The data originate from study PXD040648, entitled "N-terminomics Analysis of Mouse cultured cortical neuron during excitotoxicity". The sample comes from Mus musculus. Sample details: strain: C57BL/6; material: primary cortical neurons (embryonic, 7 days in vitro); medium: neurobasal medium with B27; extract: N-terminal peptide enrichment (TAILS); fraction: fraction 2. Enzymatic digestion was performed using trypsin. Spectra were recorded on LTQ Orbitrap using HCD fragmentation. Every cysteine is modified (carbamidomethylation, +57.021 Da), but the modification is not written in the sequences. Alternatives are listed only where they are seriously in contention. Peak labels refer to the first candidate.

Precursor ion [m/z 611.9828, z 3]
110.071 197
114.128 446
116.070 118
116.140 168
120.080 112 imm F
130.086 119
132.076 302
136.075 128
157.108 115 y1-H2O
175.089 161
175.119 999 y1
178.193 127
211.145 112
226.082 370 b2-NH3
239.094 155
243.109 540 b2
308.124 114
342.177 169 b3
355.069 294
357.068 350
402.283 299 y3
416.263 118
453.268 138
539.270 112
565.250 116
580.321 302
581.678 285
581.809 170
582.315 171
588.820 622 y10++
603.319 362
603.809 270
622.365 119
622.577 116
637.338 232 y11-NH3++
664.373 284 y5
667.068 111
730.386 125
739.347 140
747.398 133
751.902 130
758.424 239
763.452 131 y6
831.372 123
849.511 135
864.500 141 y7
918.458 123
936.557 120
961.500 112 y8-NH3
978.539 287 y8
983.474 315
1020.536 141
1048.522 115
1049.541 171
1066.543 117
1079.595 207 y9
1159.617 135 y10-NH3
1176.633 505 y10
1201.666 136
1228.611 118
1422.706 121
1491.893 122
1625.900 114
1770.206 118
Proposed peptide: NQVAMNPTNTVFDAK(+28.03)R
Chance of being right: 85%
Next best: none
Mods: dimethylation on K15 | Formula: C78H128N24O25S | Theoretical neutral mass: 1832.9203 Da | Backbone bonds with an ion: 10 of 15 | From protein: Heat shock cognate 71 kDa protein (Hspa8, P63017) | Taxon: Mus musculus | Precursor neutral mass: 1832.927 Da | Stretches of unproven order: N1-Q2, A4-N6, F12-D13, A14-K15